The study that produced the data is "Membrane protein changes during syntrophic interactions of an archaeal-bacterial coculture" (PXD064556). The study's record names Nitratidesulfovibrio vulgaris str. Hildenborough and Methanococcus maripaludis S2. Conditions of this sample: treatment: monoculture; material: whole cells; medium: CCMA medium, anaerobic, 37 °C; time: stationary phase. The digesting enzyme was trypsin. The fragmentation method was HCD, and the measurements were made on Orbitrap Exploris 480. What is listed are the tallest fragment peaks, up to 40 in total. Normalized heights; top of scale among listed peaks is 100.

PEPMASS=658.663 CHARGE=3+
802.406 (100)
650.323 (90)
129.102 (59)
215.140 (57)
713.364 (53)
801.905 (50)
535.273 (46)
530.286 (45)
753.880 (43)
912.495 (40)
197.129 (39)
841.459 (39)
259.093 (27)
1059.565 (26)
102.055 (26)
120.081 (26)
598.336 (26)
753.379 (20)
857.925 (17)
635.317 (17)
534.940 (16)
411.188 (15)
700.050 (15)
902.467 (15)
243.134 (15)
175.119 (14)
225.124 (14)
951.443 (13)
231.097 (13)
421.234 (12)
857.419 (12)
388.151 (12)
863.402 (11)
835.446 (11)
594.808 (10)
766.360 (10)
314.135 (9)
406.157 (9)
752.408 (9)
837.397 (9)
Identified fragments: 635.317 y5+ | 766.360 y6+ | 837.397 y7+ | 951.443 y8+ | 753.379 y13++ | 801.905 y14++ | 534.940 y14+++ | 243.134 b2+ | 129.102 y1-H2O+ | 857.419 y15-H2O++ | 225.124 b2-H2O+ | 102.055 a1+ | 215.140 a2+ | 314.135 int(PTD) | 411.188 int(PPTD) | 857.925 y15-H2O++ isotope
Best match: EIEPPTDIKNAMTQQMK (confidence 0.90)
Formula: C83H140N22O29S2 | Monoisotopic mass: 1972.9598 Da | Explained intensity: 33% | Backbone bonds with an ion: 7 of 16 | Protein: Band 7 protein:Stomatin (MMP1036, Q6LYF5) | Species: Methanococcus maripaludis | Precursor neutral mass: 1972.967 Da